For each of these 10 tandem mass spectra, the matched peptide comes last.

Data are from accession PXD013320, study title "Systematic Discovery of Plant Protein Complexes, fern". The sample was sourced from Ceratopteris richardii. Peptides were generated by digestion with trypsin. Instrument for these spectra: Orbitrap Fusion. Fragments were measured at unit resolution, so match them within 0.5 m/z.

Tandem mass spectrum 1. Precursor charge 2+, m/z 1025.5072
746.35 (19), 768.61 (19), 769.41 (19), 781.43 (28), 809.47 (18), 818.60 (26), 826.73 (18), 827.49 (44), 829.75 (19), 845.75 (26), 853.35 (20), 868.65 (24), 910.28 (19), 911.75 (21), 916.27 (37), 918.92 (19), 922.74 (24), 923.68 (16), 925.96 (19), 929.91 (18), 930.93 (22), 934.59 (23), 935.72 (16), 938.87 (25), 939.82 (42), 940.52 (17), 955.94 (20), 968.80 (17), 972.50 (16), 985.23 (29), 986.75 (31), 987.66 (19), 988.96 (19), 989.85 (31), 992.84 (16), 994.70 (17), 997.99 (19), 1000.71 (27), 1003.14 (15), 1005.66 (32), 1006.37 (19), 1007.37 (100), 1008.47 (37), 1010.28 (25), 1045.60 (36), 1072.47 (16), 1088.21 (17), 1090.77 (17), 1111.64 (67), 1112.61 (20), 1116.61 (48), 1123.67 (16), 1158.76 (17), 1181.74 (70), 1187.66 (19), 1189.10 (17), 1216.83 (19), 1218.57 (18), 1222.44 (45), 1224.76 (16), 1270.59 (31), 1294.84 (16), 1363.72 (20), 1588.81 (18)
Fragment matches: 746.35 (y8+); 934.59 (b9+); 935.72 (b9+ isotope); 1005.66 (b10+); 1045.60 (y11+); 1116.61 (y12+); 1187.66 (y13+); 1588.81 (y17+)
Sequence: AYNINADTAAGEIAASLGAEK
How sure: 0.90
Calculated monoisotopic mass: 2049.0015 Da | Share of listed intensity explained: 13% | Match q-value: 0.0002

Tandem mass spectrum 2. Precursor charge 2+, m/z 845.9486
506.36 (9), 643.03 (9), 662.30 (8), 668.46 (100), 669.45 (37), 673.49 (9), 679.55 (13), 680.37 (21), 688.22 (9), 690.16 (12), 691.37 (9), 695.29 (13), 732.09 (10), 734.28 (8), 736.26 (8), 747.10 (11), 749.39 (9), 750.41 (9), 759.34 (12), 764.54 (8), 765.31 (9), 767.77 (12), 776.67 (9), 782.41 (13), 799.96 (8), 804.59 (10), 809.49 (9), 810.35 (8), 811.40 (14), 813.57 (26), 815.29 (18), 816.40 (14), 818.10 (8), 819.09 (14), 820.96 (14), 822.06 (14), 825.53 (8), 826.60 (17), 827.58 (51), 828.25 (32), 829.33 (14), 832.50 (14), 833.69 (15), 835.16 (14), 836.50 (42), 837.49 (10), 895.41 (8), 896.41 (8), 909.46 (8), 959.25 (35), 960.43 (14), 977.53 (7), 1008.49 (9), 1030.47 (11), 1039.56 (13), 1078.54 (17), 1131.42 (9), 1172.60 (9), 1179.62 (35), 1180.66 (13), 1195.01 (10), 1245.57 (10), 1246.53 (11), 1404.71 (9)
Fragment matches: 825.53 (b8-H2O+); 836.50 (precursor-H2O++); 977.53 (y8+); 1039.56 (b10-H2O+); 1078.54 (y9+); 1172.60 (b11+); 1179.62 (y10+); 1180.66 (y10+ isotope)
Sequence: VGELLTTEDVDFKPK
How sure: 0.90
Calculated monoisotopic mass: 1689.8825 Da | Share of listed intensity explained: 15% | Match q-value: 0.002

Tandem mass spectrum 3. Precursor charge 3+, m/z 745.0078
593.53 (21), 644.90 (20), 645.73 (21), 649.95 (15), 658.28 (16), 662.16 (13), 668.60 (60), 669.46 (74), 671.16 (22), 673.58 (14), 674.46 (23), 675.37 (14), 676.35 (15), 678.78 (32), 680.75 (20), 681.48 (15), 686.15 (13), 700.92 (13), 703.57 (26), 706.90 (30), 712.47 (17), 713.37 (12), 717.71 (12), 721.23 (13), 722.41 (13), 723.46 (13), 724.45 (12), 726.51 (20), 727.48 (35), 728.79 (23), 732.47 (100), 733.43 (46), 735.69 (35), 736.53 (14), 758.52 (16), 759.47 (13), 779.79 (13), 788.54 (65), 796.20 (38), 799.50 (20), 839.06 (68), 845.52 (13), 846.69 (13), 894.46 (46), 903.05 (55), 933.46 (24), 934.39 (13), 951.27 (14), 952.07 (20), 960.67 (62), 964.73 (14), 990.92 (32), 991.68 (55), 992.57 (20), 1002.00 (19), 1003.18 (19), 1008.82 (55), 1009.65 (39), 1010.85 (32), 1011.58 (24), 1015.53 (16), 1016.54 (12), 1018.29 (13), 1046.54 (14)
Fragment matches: 645.73 (y11++); 658.28 (b6+); 662.16 (y6+); 668.60 (b12++); 703.57 (y12++); 706.90 (y19+++); 788.54 (y14++); 799.50 (y7+); 839.06 (y15++); 903.05 (y16++); 960.67 (y17++)
Sequence: DPTDQTGIDNFMVHELDGTK
How sure: 0.99
Calculated monoisotopic mass: 2232.0005 Da | Share of listed intensity explained: 26% | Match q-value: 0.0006

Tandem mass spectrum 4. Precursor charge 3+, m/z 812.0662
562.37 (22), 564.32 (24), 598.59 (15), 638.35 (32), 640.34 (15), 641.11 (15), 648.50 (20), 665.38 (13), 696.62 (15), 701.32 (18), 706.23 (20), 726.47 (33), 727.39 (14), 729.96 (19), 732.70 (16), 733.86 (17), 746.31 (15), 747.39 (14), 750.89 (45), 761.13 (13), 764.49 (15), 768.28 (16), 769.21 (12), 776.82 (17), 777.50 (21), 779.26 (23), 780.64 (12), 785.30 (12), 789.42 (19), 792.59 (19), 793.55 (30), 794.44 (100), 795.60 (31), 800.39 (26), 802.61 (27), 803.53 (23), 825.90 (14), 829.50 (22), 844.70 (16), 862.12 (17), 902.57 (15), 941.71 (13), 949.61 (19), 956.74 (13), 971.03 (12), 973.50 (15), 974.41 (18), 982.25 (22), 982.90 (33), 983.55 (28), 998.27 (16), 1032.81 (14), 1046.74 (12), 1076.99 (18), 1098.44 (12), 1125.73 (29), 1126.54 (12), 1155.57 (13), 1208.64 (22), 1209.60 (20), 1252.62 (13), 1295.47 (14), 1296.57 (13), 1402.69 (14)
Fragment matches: 562.37 (y5+); 640.34 (b12++); 726.47 (b14++); 750.89 (y21+++); 941.71 (b9+); 982.90 (y18++); 983.55 (y9+); 1046.74 (y19++); 1098.44 (y10+); 1125.73 (y21++); 1155.57 (y11+)
Sequence: LAGTKPFIISHNGDSGNYPGC(+57.02)TK
How sure: 0.90
Calculated monoisotopic mass: 2433.1747 Da | Share of listed intensity explained: 20% | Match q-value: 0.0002

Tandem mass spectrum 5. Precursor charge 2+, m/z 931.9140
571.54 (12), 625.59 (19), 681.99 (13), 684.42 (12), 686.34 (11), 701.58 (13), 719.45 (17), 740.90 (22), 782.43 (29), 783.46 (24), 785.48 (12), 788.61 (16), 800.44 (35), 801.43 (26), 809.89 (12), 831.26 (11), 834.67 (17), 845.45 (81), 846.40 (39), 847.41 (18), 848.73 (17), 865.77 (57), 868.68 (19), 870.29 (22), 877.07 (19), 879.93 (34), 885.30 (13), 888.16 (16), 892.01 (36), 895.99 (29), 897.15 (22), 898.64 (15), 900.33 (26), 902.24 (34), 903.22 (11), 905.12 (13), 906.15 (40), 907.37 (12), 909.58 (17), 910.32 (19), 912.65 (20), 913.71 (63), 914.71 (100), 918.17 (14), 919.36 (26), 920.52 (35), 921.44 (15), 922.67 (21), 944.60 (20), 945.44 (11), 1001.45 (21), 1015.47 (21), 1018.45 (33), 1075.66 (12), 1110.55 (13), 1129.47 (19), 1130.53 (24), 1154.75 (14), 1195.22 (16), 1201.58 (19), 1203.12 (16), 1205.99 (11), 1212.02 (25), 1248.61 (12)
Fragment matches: 831.26 (b8-NH3+); 845.45 (y8+); 846.40 (y8+ isotope); 919.36 (b9+); 944.60 (y9+); 945.44 (y9+ isotope); 1001.45 (b10-NH3+); 1015.47 (y10+); 1018.45 (b10+); 1075.66 (b11+); 1129.47 (y11+)
Sequence: SPFSDEANAVGYNYSGGK
How sure: 0.90
Calculated monoisotopic mass: 1861.8119 Da | Share of listed intensity explained: 20% | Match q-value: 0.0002

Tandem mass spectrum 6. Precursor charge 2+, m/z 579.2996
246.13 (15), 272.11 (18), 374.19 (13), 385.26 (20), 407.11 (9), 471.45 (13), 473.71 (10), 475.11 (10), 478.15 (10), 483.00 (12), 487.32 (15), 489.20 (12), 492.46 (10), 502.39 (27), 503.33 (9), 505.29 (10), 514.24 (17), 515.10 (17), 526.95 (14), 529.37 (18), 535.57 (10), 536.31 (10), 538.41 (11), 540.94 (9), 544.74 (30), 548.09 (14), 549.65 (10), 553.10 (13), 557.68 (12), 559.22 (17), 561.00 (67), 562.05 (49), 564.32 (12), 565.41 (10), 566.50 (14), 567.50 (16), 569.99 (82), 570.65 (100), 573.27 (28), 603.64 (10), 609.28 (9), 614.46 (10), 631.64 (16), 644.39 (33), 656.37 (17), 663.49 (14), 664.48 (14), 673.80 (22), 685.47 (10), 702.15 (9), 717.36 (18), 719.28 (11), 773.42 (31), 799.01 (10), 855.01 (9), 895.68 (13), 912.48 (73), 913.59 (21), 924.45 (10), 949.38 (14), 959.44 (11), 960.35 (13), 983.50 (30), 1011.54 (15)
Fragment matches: 246.13 (y2+); 374.19 (y3+); 385.26 (b4+); 487.32 (y9++); 502.39 (y4+); 503.33 (y4+ isotope); 514.24 (b5+); 570.65 (precursor-H2O++); 573.27 (y5+); 644.39 (y6+); 656.37 (b7+); 773.42 (y7+); 912.48 (b9+); 913.59 (b9+ isotope); 983.50 (b10+)
Sequence: LAEAEAAQQAR
How sure: 0.99
Calculated monoisotopic mass: 1156.5836 Da | Share of listed intensity explained: 36% | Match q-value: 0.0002

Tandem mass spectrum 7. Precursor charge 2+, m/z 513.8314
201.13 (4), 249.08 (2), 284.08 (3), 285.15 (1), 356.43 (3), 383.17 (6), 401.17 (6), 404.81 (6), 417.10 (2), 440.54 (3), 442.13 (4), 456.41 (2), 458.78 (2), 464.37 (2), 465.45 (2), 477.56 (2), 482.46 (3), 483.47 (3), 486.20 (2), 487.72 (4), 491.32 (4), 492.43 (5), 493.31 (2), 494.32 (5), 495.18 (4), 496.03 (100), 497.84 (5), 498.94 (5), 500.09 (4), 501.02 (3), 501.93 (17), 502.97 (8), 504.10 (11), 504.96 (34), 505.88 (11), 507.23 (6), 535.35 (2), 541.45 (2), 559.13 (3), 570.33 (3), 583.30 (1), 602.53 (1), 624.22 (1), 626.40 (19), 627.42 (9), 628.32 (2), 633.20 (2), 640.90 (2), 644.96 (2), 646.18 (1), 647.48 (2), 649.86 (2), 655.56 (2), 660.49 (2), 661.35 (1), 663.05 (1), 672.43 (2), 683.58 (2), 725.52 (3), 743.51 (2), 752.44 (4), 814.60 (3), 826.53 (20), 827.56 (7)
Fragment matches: 201.13 (b2+); 284.08 (b3-H2O+); 383.17 (b4-H2O+); 401.17 (b4+); 504.96 (precursor-H2O++); 626.40 (y6+); 627.42 (y6+ isotope); 725.52 (y7+); 826.53 (y8+); 827.56 (y8+ isotope)
Sequence: VTTVPVGILK
How sure: 0.99
Calculated monoisotopic mass: 1025.6485 Da | Share of listed intensity explained: 28% | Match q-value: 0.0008

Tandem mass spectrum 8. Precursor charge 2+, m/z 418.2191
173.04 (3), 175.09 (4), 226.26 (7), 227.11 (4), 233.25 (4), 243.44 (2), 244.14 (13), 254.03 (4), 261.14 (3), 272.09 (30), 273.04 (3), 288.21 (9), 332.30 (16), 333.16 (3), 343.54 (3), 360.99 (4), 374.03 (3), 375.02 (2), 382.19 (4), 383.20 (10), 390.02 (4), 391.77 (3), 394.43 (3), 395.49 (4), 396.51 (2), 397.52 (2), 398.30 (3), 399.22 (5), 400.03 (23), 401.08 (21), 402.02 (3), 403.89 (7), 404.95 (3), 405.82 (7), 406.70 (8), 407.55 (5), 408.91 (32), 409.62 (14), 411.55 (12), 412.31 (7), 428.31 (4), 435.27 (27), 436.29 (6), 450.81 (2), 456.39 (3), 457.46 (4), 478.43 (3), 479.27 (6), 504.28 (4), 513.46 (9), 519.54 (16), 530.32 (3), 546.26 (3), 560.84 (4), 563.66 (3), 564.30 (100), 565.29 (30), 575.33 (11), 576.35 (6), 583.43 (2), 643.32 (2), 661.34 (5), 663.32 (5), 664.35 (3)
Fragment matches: 173.04 (b2+); 175.09 (y1+); 244.14 (a3+); 254.03 (b3-H2O+); 272.09 (b3+); 288.21 (y2+); 332.30 (y5++); 383.20 (b4-H2O+); 408.91 (precursor-H2O++); 435.27 (y3+); 436.29 (y3+ isotope); 530.32 (b5-H2O+); 546.26 (y4-H2O+); 564.30 (y4+); 565.29 (y4+ isotope); 643.32 (b6-H2O+); 661.34 (b6+); 663.32 (y5+); 664.35 (y5+ isotope)
Sequence: DGVEFLR
How sure: 0.99
Calculated monoisotopic mass: 834.4236 Da | Share of listed intensity explained: 54% | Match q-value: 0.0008

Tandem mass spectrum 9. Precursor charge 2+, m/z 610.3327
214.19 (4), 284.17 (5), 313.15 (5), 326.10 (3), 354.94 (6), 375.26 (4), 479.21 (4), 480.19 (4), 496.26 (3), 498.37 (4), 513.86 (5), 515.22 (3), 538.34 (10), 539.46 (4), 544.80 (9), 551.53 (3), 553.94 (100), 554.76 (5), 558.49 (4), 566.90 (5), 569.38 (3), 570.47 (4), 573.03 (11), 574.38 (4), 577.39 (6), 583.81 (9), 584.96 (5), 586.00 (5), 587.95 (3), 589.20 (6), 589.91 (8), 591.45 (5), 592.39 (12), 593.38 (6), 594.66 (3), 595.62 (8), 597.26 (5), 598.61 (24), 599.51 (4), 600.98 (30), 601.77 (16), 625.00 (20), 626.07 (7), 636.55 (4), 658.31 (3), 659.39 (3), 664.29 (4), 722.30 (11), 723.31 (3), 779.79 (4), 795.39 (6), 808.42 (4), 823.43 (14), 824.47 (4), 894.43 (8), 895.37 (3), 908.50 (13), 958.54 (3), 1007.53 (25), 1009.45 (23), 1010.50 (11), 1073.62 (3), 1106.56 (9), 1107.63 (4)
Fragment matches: 326.10 (b3+); 375.26 (y3+); 480.19 (b5-H2O+); 538.34 (y4+); 539.46 (y4+ isotope); 544.80 (y10-H2O++); 553.94 (y10++); 600.98 (precursor-H2O++); 664.29 (b7-H2O+); 722.30 (y6+); 723.31 (y6+ isotope); 823.43 (y7+); 824.47 (y7+ isotope); 894.43 (y8+); 895.37 (y8+ isotope); 958.54 (b9+); 1009.45 (y9+); 1010.50 (y9+ isotope); 1073.62 (b10+); 1106.56 (y10+); 1107.63 (y10+ isotope)
Sequence: LPDATLAYLDK
How sure: 0.99
Calculated monoisotopic mass: 1218.6496 Da | Share of listed intensity explained: 48% | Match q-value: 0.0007

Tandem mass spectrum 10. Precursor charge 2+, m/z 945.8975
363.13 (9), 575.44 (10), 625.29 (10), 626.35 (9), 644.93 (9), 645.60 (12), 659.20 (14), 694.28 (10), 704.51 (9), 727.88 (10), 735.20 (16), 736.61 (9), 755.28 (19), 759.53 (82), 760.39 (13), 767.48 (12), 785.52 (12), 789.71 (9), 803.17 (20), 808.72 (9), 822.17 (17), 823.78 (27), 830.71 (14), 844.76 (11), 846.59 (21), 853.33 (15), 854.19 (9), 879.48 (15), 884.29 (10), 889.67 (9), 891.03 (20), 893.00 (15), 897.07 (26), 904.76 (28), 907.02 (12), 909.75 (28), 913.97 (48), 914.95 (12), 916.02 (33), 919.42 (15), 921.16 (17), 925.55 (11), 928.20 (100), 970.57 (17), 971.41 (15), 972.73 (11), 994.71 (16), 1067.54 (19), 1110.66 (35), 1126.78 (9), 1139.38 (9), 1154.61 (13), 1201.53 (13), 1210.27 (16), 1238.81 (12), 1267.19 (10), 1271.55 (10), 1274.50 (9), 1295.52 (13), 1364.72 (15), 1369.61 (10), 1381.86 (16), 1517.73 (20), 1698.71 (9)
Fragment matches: 363.13 (y3+); 625.29 (y5+); 759.53 (y13++); 803.17 (y14++); 970.57 (y8+); 1364.72 (b13-NH3+); 1517.73 (y13+); 1698.71 (b16-H2O+)
Sequence: GQTSPM(+15.99)GM(+15.99)VSEEDFSTR
How sure: 0.99
Calculated monoisotopic mass: 1889.7771 Da | Share of listed intensity explained: 16% | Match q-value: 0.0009